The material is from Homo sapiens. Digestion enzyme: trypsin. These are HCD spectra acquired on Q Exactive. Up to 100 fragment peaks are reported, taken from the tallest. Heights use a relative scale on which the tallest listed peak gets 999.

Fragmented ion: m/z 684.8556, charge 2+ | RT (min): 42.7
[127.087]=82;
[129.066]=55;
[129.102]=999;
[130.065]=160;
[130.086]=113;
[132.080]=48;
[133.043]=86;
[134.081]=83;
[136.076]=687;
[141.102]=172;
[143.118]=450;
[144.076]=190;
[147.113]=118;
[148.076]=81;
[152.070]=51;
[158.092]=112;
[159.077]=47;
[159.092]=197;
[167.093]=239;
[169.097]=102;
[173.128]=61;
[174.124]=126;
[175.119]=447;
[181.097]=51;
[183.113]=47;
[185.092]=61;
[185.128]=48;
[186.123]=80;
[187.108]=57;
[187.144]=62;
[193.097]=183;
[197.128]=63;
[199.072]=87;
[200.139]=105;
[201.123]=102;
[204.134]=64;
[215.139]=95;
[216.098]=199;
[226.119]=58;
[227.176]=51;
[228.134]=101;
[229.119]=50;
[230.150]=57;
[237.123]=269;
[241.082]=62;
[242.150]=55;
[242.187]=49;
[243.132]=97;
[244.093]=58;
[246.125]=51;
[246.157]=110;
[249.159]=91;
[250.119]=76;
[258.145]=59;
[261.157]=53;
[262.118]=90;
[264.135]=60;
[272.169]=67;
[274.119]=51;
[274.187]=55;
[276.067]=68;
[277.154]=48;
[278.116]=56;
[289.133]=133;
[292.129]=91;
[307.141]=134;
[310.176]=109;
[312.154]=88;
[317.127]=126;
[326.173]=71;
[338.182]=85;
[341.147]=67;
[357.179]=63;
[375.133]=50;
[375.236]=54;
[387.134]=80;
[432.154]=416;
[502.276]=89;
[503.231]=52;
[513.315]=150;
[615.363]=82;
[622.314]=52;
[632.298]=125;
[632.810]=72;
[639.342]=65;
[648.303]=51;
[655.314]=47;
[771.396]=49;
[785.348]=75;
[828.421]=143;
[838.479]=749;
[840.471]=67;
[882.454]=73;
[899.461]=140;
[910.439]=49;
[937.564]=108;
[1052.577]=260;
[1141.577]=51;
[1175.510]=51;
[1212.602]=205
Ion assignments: y1+ (175.119), y2+ (272.169), y4+ (513.315), y7+ (838.479), y9+ (1052.577), y10+ (1212.602), b2+ (317.127), b3+ (432.154), y1-NH3+ (158.092), a1+ (129.102), a2+ (289.133), int(DVP) (312.154), int(PLD) (326.173), int(LDQ) (357.179), int(C(+57.02)DV) (375.133), immonium C(cam) (133.043)
Top hit: (+57.02)-VC(+57.02)DVPLDQLPR
Confidence in the match: probable, 85%
Other candidates: another sequence or form [outside chance, 15%]
Modifications: carbamidomethylation on the N-terminus and carbamidomethylation on C2 | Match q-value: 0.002 | Source protein: Bisphosphoglycerate mutase (BPGM, P07738) | Taxon: Homo sapiens | Neutral mass: 1367.697 Da